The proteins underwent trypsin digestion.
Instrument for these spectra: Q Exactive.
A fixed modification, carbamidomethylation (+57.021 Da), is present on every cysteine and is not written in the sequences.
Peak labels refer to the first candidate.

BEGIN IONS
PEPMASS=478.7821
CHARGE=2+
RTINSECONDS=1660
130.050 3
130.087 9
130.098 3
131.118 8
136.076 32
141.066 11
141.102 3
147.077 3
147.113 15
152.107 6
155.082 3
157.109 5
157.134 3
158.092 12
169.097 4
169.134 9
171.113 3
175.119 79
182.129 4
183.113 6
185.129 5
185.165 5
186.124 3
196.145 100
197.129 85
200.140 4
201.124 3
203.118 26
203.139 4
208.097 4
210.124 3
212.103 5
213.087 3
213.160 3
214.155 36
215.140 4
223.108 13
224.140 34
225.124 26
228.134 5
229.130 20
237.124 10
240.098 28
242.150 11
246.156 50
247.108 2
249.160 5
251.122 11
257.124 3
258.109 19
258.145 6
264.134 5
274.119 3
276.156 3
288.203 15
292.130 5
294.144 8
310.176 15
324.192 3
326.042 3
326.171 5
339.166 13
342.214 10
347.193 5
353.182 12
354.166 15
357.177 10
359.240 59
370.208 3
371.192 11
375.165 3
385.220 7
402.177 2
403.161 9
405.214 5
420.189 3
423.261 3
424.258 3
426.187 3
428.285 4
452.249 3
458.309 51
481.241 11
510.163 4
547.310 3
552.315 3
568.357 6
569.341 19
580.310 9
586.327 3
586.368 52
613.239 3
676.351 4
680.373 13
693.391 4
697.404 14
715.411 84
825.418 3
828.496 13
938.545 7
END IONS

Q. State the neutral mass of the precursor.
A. 955.550 Da, the result of (m/z minus 1.00728) times 2.

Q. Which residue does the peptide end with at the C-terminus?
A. R, that is, arginine.

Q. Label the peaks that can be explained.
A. 175.12: y1; 246.16: y2; 359.24: y3; 458.31: y4; 586.37: y5; 715.41: y6; 828.50: y7; 242.15: b2; 371.19: b3; 157.11: y1-H2O; 158.09: y1-NH3; 229.13: y2-NH3; 342.21: y3-NH3; 569.34: y5-NH3; 697.40: y6-H2O; 224.14: b2-H2O; 225.12: b2-NH3; 353.18: b3-H2O; 354.17: b3-NH3; 481.24: b4-H2O; 580.31: b5-H2O; 693.39: b6-H2O; 214.16: a2; 157.13: IA-CO internal; 185.13: IA internal; 185.17: VI-CO internal; 200.14: QV-CO internal; 213.16: VI internal; 228.13: QV internal; 240.10: EQ-H2O internal; 258.11: EQ internal; 339.17: EQV-H2O internal; 357.18: EQV internal

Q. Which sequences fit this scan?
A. QLEQVIAR
How sure: 99%